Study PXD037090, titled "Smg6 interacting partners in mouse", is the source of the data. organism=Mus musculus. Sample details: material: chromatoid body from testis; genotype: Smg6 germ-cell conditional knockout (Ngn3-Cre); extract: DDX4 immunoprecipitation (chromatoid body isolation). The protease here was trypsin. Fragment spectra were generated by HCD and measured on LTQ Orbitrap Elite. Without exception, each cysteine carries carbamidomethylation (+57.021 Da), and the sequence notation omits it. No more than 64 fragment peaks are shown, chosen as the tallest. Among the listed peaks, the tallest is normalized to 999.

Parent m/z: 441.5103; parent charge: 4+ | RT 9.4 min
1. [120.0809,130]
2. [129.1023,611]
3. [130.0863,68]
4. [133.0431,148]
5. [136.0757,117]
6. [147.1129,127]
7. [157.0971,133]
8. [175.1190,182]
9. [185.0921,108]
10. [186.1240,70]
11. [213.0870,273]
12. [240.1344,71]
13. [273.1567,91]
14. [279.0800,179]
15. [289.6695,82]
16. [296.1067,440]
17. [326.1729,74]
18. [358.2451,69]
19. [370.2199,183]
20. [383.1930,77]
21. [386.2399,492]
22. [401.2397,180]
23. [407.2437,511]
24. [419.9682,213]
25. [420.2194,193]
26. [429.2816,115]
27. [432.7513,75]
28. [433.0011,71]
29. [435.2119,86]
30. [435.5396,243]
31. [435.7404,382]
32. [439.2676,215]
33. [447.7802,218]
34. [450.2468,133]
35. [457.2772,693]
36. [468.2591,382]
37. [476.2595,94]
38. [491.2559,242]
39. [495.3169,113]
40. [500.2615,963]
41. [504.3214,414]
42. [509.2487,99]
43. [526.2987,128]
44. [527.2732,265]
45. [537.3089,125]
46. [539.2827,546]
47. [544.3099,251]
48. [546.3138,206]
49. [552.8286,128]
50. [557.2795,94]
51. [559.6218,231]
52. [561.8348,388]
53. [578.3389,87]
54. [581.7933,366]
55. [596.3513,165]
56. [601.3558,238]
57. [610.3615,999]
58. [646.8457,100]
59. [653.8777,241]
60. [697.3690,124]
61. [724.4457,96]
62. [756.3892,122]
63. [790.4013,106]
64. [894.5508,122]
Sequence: KGSLASPDLGLKKPSHK
How sure: high
Alternatives: none
PTMs: none | Molecular formula: C78H135N23O23 | Error: +1.1 ppm | Intensity explained: 55% | Bond coverage: 12 of 16 | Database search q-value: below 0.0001 | From protein: Tudor domain-containing protein 6 (Tdrd6, P61407) | Precursor neutral mass: 1762.012 Da | Residues whose order the peaks leave open: K1-G2, G10-L11, P14-H16
Peak labels:
1. [120.0809,130] ?
2. [129.1023,611] y1-H2O
3. [130.0863,68] y1-NH3
4. [133.0431,148] ?
5. [136.0757,117] ?
6. [147.1129,127] y1
7. [157.0971,133] int(SP-CO)
8. [175.1190,182] ?
9. [185.0921,108] int(SP)
10. [186.1240,70] b2
11. [213.0870,273] int(PD)
12. [240.1344,71] ?
13. [273.1567,91] b3
14. [279.0800,179] ?
15. [289.6695,82] ?
16. [296.1067,440] ?
17. [326.1729,74] int(PDL)
18. [358.2451,69] a4
19. [370.2199,183] ?
20. [383.1930,77] int(PDLG)
21. [386.2399,492] b4
22. [401.2397,180] ?
23. [407.2437,511] y11+++
24. [419.9682,213] ?
25. [420.2194,193] ?
26. [429.2816,115] a5
27. [432.7513,75] ?
28. [433.0011,71] ?
29. [435.2119,86] ?
30. [435.5396,243] ?
31. [435.7404,382] ?
32. [439.2676,215] b5-H2O
33. [447.7802,218] y8++
34. [450.2468,133] y4-H2O
35. [457.2772,693] b5
36. [468.2591,382] y4
37. [476.2595,94] ?
38. [491.2559,242] ?
39. [495.3169,113] y9-H2O++
40. [500.2615,963] ?
41. [504.3214,414] y9++
42. [509.2487,99] ?
43. [526.2987,128] b6-H2O
44. [527.2732,265] ?
45. [537.3089,125] ?
46. [539.2827,546] ?
47. [544.3099,251] b6
48. [546.3138,206] ?
49. [552.8286,128] y10-H2O++
50. [557.2795,94] ?
51. [559.6218,231] ?
52. [561.8348,388] y10++
53. [578.3389,87] y5-H2O
54. [581.7933,366] ?
55. [596.3513,165] y5
56. [601.3558,238] y11-H2O++
57. [610.3615,999] y11++
58. [646.8457,100] ?
59. [653.8777,241] y12++
60. [697.3690,124] ?
61. [724.4457,96] y6
62. [756.3892,122] b8
63. [790.4013,106] ?
64. [894.5508,122] y8